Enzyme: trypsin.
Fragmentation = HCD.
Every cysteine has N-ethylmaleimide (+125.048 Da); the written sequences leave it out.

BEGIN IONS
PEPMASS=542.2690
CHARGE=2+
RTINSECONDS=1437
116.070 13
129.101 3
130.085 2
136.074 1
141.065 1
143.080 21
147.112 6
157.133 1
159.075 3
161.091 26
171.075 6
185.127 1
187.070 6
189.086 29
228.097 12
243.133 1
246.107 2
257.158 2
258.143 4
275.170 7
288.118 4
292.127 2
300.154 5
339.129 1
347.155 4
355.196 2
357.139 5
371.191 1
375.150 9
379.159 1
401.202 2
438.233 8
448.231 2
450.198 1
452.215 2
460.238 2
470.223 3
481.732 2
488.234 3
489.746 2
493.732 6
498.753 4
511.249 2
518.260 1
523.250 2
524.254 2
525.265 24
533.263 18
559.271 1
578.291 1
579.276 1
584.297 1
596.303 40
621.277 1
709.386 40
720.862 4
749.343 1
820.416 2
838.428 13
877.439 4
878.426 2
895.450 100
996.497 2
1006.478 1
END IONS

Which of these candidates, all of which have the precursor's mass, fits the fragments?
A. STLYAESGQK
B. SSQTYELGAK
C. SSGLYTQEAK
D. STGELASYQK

D, sequence STGELASYQK.

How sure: 0.99
Assigned peaks: [(129.101, "y1-H2O"), (130.085, "y1-NH3"), (136.074, "imm(Y)"), (141.065, "int(TG-H2O)"), (147.112, "y1"), (157.133, "int(LA-CO)"), (159.075, "int(TG)"), (161.091, "a2"), (171.075, "b2-H2O"), (185.127, "int(LA)"), (187.070, "int(GE)"), (189.086, "b2"), (228.097, "b3-H2O"), (243.133, "int(EL)"), (246.107, "b3"), (257.158, "y2-H2O"), (258.143, "y2-NH3"), (275.170, "y2"), (288.118, "int(TGE)"), (292.127, "int(YQ)"), (300.154, "int(GEL)"), (347.155, "a4"), (355.196, "y6(2+)"), (357.139, "b4-H2O"), (371.191, "int(GELA)"), (375.150, "b4"), (379.159, "int(SYQ)"), (401.202, "int(TGEL)"), (438.233, "y3"), (448.231, "y8(2+)"), (450.198, "int(ASYQ)"), (460.238, "a5"), (470.223, "b5-H2O"), (488.234, "b5"), (489.746, "y9-H2O(2+)"), (498.753, "y9(2+)"), (525.265, "y4"), (533.263, "p-H2O(2+)"), (559.271, "b6"), (578.291, "y5-H2O"), (579.276, "y5-NH3"), (596.303, "y5"), (709.386, "y6"), (820.416, "y7-H2O"), (838.428, "y7"), (877.439, "y8-H2O"), (878.426, "y8-NH3"), (895.450, "y8"), (996.497, "y9")]